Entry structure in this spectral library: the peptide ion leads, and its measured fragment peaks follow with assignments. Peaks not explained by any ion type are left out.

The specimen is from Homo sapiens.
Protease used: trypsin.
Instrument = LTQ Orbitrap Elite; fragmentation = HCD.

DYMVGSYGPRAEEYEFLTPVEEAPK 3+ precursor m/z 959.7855
120.081 : 33 <imm. F>, 129.102 : 43 <y_1-H2O>, 136.075 : 60 <imm. Y>, 147.112 : 9 <y_1>, 169.133 : 11 <internal-PV-CO>, 197.128 : 14 <internal-PV>, 244.165 : 50 <y_2>, 251.103 : 87 <a_2>,
279.098 : 100 <b_2>, 295.110 : 7 <internal-YM>, 315.202 : 16 <y_3>, 326.169 : 14 <internal-PVE>, 385.207 : 9 <y_7²⁺>, 410.138 : 47 <b_3>, 444.244 : 8 <y_4>, 455.213 : 17 <internal-PVEE>,
509.202 : 12 <b_4>, 526.248 : 22 <internal-PVEEA>, 573.285 : 16 <y_5>, 769.407 : 87 <y_7>, 870.458 : 54 <y_8>, 983.533 : 21 <y_9>, 1031.502 : 14 <y_18²⁺>, 1113.053 : 7 <y_19²⁺>,
1130.608 : 19 <y_10>, 1185.080 : 38 <y_21²⁺>, 1234.610 : 25 <y_22²⁺>, 1455.619 : 11 <b_13>, 1747.737 : 8 <b_15>
ID confidence: confident

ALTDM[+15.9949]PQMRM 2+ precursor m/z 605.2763
157.133 : 69 <a_2>, 185.128 : 34 <b_2>, 187.142 : 3 <internal-LT-CO>, 189.086 : 2 <internal-TD-CO>, 199.072 : 3 <internal-TD-H2O>, 215.139 : 3 <internal-LT>, 217.082 : 8 <internal-TD>, 226.119 : 5 <internal-PQ>,
263.068 : 4 <internal-DM[+15.9949]>, 286.176 : 5 <b_3>, 306.161 : 8 <y_2>, 330.166 : 3 <internal-LTD>, 331.658 : 4 <y_5²⁺>, 346.105 : 4 <internal-TDM[+15.9949]-H2O>, 364.118 : 8 <internal-TDM[+15.9949]>, 383.191 : 5 <b_4-H2O>,
401.202 : 6 <b_4>, 405.178 : 7 <y_6²⁺>, 437.201 : 7 <y_3>, 530.223 : 3 <b_5-H2O>, 548.232 : 3 <b_5>, 560.747 : 2 <y_9-H2O²⁺>, 565.258 : 5 <y_4>, 573.276 : 11 <parent-CH4SO²⁺>,
596.275 : 4 <parent-H2O²⁺>, 662.311 : 100 <y_5>, 745.349 : 25 <y_6-CH4SO>, 809.347 : 26 <y_6>, 860.376 : 19 <y_7-CH4SO>, 924.374 : 16 <y_7>, 961.423 : 42 <y_8-CH4SO>, 1025.422 : 29 <y_8>
ID confidence: confident